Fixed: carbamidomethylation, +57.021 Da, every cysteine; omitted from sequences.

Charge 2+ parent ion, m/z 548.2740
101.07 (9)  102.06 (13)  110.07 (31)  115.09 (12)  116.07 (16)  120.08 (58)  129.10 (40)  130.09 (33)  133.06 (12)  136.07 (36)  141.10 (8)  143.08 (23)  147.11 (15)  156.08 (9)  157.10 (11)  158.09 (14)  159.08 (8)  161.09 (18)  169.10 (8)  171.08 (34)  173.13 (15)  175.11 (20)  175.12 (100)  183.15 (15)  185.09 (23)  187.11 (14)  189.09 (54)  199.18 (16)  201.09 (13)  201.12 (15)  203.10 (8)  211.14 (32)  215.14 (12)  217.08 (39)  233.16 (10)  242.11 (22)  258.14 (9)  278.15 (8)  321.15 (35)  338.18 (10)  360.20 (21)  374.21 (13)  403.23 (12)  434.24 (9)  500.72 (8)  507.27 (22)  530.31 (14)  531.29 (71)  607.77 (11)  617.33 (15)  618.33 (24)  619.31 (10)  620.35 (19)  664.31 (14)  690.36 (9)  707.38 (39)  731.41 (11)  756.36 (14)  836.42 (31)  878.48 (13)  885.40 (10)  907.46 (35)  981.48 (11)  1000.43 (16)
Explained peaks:
y(1): 175.12
y(3): 360.20
y(4): 507.27
y(5): 620.35
y(6): 707.38
y(7): 836.42
y(8): 907.46
b(2): 189.09
y(1)-NH3: 158.09
y(6)-NH3: 690.36
b(2)-H2O: 171.08
b(3)-H2O: 242.11
a(2): 161.09
imm(Q): 101.07
imm(E): 102.06
imm(F): 120.08
Top hit: STAESLFGQR
Estimated confidence: firm
Elemental formula: C46H74N14O17
Monoisotopic mass: 1094.5356 Da
Precursor mass error: -2.0 ppm
Intensity explained: 37%
Bond coverage: 7 of 9
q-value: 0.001
From protein: Putative cytochrome P450 139 (cyp139, P9WPM1)
Position in protein: 127-136
Protein's organism: Mycobacterium tuberculosis
Observed mass: 1094.533 Da

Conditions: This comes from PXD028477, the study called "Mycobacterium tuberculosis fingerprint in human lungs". The study covers Homo sapiens and Mycobacterium tuberculosis H37Rv. Conditions of this sample: material: exhaled breath condensate; extract: total protein, trypsin digest. The enzyme used for digestion was trypsin. The spectra were recorded on Q Exactive HF-X.